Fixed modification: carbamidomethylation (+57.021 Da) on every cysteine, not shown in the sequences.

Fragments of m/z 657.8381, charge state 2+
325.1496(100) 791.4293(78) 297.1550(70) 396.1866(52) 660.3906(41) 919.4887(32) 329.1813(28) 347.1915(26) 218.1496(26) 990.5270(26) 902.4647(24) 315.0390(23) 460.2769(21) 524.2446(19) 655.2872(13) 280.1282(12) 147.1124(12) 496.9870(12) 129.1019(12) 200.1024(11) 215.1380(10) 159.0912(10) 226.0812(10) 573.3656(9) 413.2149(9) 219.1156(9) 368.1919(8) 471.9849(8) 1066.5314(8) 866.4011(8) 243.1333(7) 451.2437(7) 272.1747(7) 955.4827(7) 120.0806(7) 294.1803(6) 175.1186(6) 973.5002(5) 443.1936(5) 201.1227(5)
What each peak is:
ion	m/z
y1 +K	147.11
y2 +A	218.15
y3 +E	347.19
y4 +I	460.28
y6 +SL	660.39
y7 +M	791.43
y8 +Q	919.49
y9 +A	990.53
b2 +[Gln->pyro-Glu]-QN	226.08
b3 +V	325.15
b4 +A	396.19
b5 +Q	524.24
b6 +M	655.29
y1-H2O	129.10
y2-NH3	201.12
y3-H2O	329.18
y8-NH3	902.46
y8-H2O²⁺	451.24
y9-NH3	973.50
a3	297.16
a4	368.19
internal-AQ	200.10
internal-IE-CO	215.14
internal-IE	243.13
internal-NVAQ	413.21
Match: [Gln->pyro-Glu]-QNVAQMSLIEAK (high, 99%)
Formula: C56H95N15O19S
Monoisotopic mass: 1313.6649 Da
Error: -2.5 ppm
Cleavages seen: 9 of 11
Source protein: Fermitin family homolog 2 (FERMT2, Q96AC1)
Position in protein: 544-555
Species: Homo sapiens

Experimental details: Organism(s): Homo sapiens. Peptide fragmentation: HCD.